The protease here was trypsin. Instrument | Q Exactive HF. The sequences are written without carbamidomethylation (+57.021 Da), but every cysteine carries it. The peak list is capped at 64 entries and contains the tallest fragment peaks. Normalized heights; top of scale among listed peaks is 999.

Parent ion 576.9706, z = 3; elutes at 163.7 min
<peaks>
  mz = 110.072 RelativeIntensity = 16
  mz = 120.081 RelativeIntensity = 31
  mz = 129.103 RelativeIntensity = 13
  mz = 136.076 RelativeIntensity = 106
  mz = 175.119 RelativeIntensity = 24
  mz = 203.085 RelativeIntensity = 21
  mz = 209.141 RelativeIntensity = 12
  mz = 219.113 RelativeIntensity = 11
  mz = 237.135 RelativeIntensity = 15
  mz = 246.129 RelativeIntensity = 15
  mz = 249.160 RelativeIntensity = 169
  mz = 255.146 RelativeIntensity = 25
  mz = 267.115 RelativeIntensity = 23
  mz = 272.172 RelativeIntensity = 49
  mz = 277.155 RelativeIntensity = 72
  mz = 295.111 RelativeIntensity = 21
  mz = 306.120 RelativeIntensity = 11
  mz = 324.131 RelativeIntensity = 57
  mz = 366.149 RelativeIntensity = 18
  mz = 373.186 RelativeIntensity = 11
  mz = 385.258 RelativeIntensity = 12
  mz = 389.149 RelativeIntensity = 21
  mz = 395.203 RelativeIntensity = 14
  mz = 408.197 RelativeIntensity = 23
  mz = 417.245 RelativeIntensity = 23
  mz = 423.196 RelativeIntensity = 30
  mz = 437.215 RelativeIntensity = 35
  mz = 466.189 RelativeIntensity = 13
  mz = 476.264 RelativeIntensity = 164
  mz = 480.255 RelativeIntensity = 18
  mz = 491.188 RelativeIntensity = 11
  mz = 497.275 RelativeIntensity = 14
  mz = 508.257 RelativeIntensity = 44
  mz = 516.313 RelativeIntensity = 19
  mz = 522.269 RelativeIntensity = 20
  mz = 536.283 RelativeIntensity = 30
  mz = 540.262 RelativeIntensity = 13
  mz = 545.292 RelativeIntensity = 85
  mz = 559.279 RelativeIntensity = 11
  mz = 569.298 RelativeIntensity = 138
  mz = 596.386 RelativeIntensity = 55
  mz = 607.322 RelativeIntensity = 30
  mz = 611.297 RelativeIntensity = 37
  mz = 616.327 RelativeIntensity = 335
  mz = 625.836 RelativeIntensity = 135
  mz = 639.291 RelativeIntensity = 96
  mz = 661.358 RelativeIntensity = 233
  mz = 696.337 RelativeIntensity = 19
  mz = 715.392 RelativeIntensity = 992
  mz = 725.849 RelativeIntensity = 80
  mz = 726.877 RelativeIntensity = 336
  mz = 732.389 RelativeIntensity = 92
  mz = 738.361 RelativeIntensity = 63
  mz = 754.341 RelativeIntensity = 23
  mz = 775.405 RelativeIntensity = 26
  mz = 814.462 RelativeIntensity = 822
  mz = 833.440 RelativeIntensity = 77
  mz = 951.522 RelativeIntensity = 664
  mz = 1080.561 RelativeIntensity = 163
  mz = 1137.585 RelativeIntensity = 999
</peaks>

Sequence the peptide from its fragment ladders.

At charge 3+, a precursor m/z of 576.9706 gives a neutral mass of 1727.890 Da.

y ions read from the C-terminal end; the starting point is water plus a proton (19.018):
y1 175.119: +156.101 = R
y2 272.172: +97.053 = P
y3 385.258: +113.086 = L/I
y4 545.292: +160.034 = C(+57.02)
y5 616.327: +71.035 = A
y6 715.392: +99.065 = V
y7 814.462: +99.070 = V
y8 951.522: +137.060 = H
y9 1080.561: +129.039 = E
y10 1137.585: +57.024 = G
From: last y ion; to: whole peptide (MH+); difference: 591.31 = an open gap

b series | from N-terminus | start H+ (1.007):
b2 277.155: +276.148 = a gap that fits L/I + Y (order open)
b3 408.197: +131.042 = M

Across the two ladders, b 408.197 to the complement of y 1137.585: 184.12 = a gap that fits A + L/I (order open)

Sequence with mass gaps: [276.148]M[184.12]GEHVVACLPR. L stands for leucine or isoleucine, which have the same mass.

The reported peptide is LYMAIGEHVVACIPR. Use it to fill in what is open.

LY accounts for the 276.148 gap (calc. 276.147).
AI accounts for the 184.12 gap (calc. 184.121).
Its calculated mass is 1727.885 Da, and the precursor gives 1727.890.

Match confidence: near certain
Interpreted peaks:
- 110.072: imm H
- 136.076: imm Y
- 175.119: y1
- 203.085: int(MA)
- 209.141: int(HV-CO)
- 237.135: int(HV)
- 249.160: a2
- 255.146: y2-NH3
- 267.115: int(YM-CO)
- 272.172: y2
- 277.155: b2
- 295.111: int(YM)
- 306.120: int(GEH-H2O)
- 324.131: int(GEH)
- 366.149: int(YMA)
- 385.258: y3
- 408.197: b3
- 423.196: int(GEHV)
- 437.215: int(IGEH)
- 476.264: y8++
- 545.292: y4
- 569.298: y10++
- 616.327: y5
- 625.836: y11++
- 661.358: y12++
- 715.392: y6
- 726.877: y13++
- 814.462: y7
- 951.522: y8
- 1080.561: y9
- 1137.585: y10